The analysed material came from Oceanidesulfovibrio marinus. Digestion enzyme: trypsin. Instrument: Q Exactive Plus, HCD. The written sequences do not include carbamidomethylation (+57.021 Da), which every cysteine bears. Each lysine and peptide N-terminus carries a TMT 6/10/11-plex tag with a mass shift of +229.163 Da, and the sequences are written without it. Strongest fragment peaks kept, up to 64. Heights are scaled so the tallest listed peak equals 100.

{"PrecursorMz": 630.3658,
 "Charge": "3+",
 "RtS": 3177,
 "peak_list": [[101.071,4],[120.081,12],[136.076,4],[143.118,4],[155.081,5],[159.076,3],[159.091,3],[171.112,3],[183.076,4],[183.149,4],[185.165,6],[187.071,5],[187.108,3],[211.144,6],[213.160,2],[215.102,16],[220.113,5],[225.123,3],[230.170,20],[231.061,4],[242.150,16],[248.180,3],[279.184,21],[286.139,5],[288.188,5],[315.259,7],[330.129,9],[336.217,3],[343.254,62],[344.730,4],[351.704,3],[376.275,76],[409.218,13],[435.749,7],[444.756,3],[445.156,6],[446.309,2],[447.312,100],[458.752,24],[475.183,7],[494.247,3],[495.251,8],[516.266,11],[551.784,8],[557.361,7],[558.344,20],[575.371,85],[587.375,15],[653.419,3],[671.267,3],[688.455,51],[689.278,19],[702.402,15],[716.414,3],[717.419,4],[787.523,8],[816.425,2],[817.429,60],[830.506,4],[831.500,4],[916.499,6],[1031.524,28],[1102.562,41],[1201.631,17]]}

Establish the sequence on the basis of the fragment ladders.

The neutral mass calculated from the precursor m/z 630.3658 and charge 3+ is 1888.076 Da.

y series read C-terminus first; origin at water plus a proton (19.018):
y1 376.275: +357.257 = K(+229.16)
y2 447.312: +71.037 = A
y3 575.371: +128.059 = Q
y4 688.455: +113.084 = L/I
y5 787.523: +99.068 = V
Going from the last y ion to the whole peptide (MH+): 1101.56 = residues left unassigned

b-ion series, N-terminus onward, starting at 1.007 (a proton):
b1 343.254: +342.247 = L/I with the terminal +229.16
b3 587.375: +244.121 = a gap that fits F + P, or L/I + M (order open)
b4 702.402: +115.027 = D
b5 817.429: +115.027 = D
b6 916.499: +99.070 = V
b7 1031.524: +115.025 = D
b8 1102.562: +71.038 = A
b9 1201.631: +99.069 = V

Together the steps give L<244.121>DDVDAVLQAK, with each open stretch written as its mass. L = Leu or Ile.

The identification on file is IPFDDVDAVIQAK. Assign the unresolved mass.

PF weighs 244.121, for the gap of 244.121.
Peptide mass: 1888.071 Da (calculated).

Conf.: 0.99
Peak labels:
- 101.071: immonium Q
- 120.081: immonium F
- 143.118: AV-CO internal
- 159.076: DA-CO internal
- 171.112: AV internal
- 185.165: VI-CO internal
- 187.071: DA internal
- 187.108: DV-CO internal
- 213.160: VI internal
- 215.102: DV internal
- 230.170: tag ion
- 231.061: DD internal
- 242.150: IQ internal
- 286.139: VDA internal
- 288.188: y3++
- 315.259: a1
- 330.129: DDV internal
- 336.217: y4-NH3++
- 343.254: b1
- 344.730: y4++
- 376.275: y1
- 445.156: DDVD internal
- 447.312: y2
- 475.183: PFDD internal
- 557.361: y3-H2O
- 558.344: y3-NH3
- 575.371: y3
- 587.375: b3
- 688.455: y4
- 689.278: PFDDVD internal
- 702.402: b4
- 787.523: y5
- 817.429: b5
- 916.499: b6
- 1031.524: b7
- 1102.562: b8
- 1201.631: b9